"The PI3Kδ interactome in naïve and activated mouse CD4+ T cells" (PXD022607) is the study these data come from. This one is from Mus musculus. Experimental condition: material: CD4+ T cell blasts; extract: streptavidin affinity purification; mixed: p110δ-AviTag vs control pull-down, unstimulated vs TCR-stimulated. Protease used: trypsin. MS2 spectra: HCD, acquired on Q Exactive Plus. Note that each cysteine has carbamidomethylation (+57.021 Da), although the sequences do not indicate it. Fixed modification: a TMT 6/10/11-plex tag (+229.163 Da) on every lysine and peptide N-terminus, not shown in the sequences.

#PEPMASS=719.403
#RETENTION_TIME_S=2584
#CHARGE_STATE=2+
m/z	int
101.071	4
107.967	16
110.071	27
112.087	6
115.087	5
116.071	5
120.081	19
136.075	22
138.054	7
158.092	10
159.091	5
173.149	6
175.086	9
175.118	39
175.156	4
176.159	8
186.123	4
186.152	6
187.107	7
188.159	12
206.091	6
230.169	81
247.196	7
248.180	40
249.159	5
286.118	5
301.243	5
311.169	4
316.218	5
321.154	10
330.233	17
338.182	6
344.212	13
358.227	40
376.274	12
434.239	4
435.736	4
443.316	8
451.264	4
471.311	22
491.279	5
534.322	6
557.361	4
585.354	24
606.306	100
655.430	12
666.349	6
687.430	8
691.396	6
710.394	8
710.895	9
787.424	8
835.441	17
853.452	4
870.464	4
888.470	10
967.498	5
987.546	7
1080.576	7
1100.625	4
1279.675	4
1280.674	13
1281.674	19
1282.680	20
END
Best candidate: QINW[Oxidation]TVLYR, probability 90%
Calculated mass: 1436.7979 Da; Matched intensity: 47%; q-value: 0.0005; Order not shown by the fragments: none
Assignments: 230.169 = tag ion, 358.227 = b1+, 175.118 = y1+, 585.354 = b3+, 136.075 = imm Y, 471.311 = b2+, 835.441 = y6-H2O+, 330.233 = a1+, 158.092 = y1-NH3+, 888.470 = b5+, 321.154 = y2-NH3+, 710.895 = precursor-NH3++, 710.394 = precursor-H2O++, 443.316 = a2+, 787.424 = b4+, 987.546 = b6+, 1080.576 = y8+, 112.087 = imm R-NH3, 338.182 = y2+, 159.091 = imm W, 967.498 = y7+, 870.464 = b5-H2O+, 451.264 = y3+, 853.452 = y6+, 101.071 = imm Q, 434.239 = y3-NH3+, 1100.625 = b7+, 557.361 = a3+